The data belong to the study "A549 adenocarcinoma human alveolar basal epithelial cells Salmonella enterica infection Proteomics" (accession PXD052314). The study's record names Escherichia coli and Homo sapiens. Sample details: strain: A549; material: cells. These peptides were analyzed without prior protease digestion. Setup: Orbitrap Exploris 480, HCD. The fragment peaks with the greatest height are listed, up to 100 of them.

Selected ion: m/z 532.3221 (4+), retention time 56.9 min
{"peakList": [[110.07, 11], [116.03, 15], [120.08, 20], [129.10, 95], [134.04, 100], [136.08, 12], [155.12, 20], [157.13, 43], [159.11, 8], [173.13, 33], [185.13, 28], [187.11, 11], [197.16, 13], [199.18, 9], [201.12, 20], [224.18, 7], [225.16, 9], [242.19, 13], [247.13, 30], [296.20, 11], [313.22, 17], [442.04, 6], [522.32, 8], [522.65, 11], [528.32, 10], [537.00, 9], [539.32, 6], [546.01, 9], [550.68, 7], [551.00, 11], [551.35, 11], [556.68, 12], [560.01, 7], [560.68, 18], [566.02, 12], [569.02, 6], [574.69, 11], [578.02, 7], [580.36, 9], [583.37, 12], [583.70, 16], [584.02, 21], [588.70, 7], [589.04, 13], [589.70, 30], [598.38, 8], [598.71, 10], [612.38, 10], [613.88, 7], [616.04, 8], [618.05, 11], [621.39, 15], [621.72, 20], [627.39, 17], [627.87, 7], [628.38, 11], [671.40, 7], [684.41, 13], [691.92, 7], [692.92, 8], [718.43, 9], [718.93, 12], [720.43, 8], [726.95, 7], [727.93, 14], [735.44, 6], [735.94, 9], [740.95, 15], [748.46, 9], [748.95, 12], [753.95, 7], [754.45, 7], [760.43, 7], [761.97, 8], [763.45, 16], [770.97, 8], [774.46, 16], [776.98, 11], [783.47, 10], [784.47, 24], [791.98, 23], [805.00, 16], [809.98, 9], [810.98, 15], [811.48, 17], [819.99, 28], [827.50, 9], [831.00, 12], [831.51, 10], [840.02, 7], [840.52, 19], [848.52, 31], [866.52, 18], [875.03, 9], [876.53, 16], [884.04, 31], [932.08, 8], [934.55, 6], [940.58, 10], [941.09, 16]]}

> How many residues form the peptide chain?
It contains 19 residues.

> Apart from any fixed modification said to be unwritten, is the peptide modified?
No, none to report.

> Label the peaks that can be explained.
* 116.03 = y1-H2O
* 120.08 = imm. F
* 134.04 = y1
* 224.18 = b2-H2O
* 225.16 = b2-NH3
* 242.19 = b2
* 247.13 = y2
* 296.20 = b3-NH3
* 313.22 = b3
* 537.00 = b14(3+)
* 539.32 = b5
* 560.68 = b15(3+)
* 598.38 = b16(3+)
* 598.71 = b16(3+) 13C
* 612.38 = y11-H2O(2+)
* 621.39 = y11(2+)
* 627.39 = b17(3+)
* 627.87 = b11(2+)
* 691.92 = b12(2+)
* 748.46 = b13(2+)
* 748.95 = b13(2+) 13C
* 805.00 = b14(2+)
* 831.51 = b15-H2O(2+)
* 840.52 = b15(2+)
* 932.08 = b17-NH3(2+)
* 934.55 = y17-NH3(2+)
* 940.58 = b17(2+)
* 941.09 = b17(2+) 13C

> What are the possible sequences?
KLAPEFAKRNVKLIALSID
How sure: high, 99%

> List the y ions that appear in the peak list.
y1, y2 and y11.

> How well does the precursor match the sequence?
Against the calculated m/z of 532.3229, the error is -1.4 ppm.

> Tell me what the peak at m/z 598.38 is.
The peak at m/z 598.38 comes from b16(3+), that is, the first 16 residues (KLAPEFAKRNVKLIAL), charge 3+.